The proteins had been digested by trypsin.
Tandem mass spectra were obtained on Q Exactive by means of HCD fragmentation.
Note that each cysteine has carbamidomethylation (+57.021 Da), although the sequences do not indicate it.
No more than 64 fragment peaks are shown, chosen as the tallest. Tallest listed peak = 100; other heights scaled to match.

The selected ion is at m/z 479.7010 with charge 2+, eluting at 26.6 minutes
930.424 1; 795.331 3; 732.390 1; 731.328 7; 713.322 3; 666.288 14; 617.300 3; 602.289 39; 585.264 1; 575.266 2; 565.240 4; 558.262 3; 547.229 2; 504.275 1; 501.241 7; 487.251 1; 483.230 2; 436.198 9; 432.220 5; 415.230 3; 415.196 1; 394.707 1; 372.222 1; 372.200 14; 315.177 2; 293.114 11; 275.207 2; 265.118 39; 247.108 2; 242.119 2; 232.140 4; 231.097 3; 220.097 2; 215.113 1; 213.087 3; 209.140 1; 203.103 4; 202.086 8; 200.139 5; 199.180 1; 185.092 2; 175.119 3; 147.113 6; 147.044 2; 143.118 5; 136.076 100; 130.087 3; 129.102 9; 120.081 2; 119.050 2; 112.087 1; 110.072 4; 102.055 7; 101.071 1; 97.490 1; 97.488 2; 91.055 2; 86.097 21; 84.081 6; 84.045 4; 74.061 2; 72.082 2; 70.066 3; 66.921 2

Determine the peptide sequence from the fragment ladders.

At charge 2+, a precursor m/z of 479.7010 gives a neutral mass of 957.387 Da.

y series read C-terminus first; origin at water plus a proton (19.018):
y1 175.119: +156.101 = R
y2 232.140: +57.021 = G
y4 436.198: +204.058 = a gap (could be G + M(+15.99), in either order)
y5 565.240: +129.042 = E
y6 666.288: +101.048 = T
y7 795.331: +129.043 = E
Going from the last y ion to the whole peptide (MH+): 163.06 = Y

Together the steps give YETE[204.058 Da]GR, with each open stretch written as its mass.

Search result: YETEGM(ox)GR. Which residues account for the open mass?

204.058 Da is GM(ox), whose residues add up to 204.057.
Whole peptide: calculated 957.386 Da, measured 957.387.

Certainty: confident, 99%
Matched peaks: 175.119 is y1+; 232.140 is y2+; 436.198 is y4+; 565.240 is y5+; 666.288 is y6+; 795.331 is y7+; 293.114 is b2+; 215.113 is y2-NH3+; 315.177 is y3-CH4SO+; 372.200 is y4-CH4SO+; 501.241 is y5-CH4SO+; 547.229 is y5-H2O+; 602.289 is y6-CH4SO+; 731.328 is y7-CH4SO+; 265.118 is a2+; 203.103 is internal ET-CO; 213.087 is internal ET-H2O; 231.097 is internal ET; 74.061 is immonium T; 84.045 is immonium E-H2O; 102.055 is immonium E; 112.087 is immonium R-NH3; 136.076 is immonium Y